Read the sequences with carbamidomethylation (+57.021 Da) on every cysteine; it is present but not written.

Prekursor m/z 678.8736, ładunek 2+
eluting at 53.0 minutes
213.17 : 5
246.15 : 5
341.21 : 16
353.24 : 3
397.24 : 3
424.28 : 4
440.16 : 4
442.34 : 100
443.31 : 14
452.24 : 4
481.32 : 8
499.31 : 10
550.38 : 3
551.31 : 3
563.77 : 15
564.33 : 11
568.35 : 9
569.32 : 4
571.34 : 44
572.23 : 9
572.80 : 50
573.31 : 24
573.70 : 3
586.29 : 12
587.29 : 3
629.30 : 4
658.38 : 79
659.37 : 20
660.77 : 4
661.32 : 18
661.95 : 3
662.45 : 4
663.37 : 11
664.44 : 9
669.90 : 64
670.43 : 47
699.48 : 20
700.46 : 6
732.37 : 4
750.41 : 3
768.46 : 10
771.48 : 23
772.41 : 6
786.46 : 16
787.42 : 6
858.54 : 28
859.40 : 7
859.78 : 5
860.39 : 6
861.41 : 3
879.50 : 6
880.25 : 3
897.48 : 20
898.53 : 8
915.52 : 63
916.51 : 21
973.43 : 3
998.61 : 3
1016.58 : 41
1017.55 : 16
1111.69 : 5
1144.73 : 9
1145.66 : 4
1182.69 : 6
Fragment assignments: 442.34 [y4 or b4] | 658.38 [y6] | 669.90 [precursor-H2O 2+] | 915.52 [y9] | 572.80 [y11 2+] | 571.34 [y5] | 1016.58 [y10] | 858.54 [y8] | 771.48 [y7] | 916.51 [y9 13C] | 659.37 [y6 13C] | 699.48 [b7] | 897.48 [b9-H2O or y9-H2O] | 1017.55 [y10 13C] | 786.46 [b8] | 341.21 [b3] | 586.29 [b6] | 768.46 [b8-H2O] | 499.31 [b5] | 1144.73 [y11] | 572.23 [y5 13C] | 568.35 [b6-H2O] | 481.32 [b5-H2O] | 859.40 [y8 13C] | 1182.69 [b12] | 700.46 [b7 13C] | 772.41 [y7 13C] | 787.42 [b8 13C] | 246.15 [y2] | 1111.69 [b11] | 213.17 [b2] | 1145.66 [y11 13C] | 629.30 [y12 2+] | 587.29 [b6 13C] | 998.61 [y10-H2O]
Best match: VIQTGSLSEPVAR
Estimated confidence: 99%
Mods: none; Error: -6.1 ppm; Share of listed intensity explained: 76%; Bond coverage: 10 of 12; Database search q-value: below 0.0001; Taxon: Prymnesium parvum; Observed mass: 1355.733 Da

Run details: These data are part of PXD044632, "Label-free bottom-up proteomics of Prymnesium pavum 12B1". Sample source (organism): Prymnesium parvum. Conditions of this sample: strain: 12B1; material: lyophilized cell pellet; extract: tryptic peptides (urea/SDS lysate). Protease used: trypsin. Mass spectrometer: Orbitrap Fusion. Fragmentation method: CID. Low-resolution MS/MS; allow 0.5 m/z on fragment masses.